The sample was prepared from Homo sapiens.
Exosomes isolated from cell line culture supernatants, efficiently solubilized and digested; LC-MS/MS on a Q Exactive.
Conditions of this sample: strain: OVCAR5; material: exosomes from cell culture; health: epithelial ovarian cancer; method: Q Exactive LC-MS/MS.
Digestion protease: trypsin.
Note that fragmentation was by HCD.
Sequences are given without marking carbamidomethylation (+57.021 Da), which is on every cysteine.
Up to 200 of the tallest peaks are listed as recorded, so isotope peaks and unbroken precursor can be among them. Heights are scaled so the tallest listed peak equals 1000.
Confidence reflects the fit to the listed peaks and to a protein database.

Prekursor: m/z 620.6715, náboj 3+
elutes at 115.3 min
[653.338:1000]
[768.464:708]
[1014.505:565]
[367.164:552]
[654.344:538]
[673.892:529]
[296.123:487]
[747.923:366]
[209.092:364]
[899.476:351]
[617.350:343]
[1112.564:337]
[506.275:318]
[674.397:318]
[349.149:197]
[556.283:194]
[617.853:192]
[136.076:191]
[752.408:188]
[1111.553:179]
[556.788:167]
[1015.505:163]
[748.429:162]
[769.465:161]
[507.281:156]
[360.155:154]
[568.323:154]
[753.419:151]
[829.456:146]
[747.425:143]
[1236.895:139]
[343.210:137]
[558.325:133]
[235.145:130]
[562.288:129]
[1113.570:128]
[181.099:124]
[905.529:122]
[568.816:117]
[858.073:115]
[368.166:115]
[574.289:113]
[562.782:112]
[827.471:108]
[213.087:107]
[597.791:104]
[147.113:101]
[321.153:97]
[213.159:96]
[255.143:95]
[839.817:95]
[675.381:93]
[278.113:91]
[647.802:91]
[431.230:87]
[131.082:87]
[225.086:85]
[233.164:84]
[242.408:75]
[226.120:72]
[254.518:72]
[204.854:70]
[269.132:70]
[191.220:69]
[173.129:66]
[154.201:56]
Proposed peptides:
#1 (pyro)-QPSAFIVTQHPLPNTVK, 99%
Chemical formula: C86H134N22O24 | Precursor mass error: -0.8 ppm | Bond coverage: 9 of 16 | From protein: Receptor-type tyrosine-protein phosphatase mu (PTPRM, P28827) | Organism: Homo sapiens | Measured neutral mass: 1858.993 Da
Peak annotations: y(1) at 147.113, a(2) at 181.099, b(2) at 209.092, b(3)-H2O at 278.113, b(3) at 296.123, b(4)-H2O at 349.149, b(4) at 367.164, b(4) isotope at 368.166, y(5) at 558.325, y(11) 2+ at 617.350, y(11) 2+ isotope at 617.853, y(12) 2+ at 673.892, y(12) 2+ isotope at 674.397, y(13) 2+ at 747.425, y(7) at 768.464, y(7) isotope at 769.465, y(8) at 905.529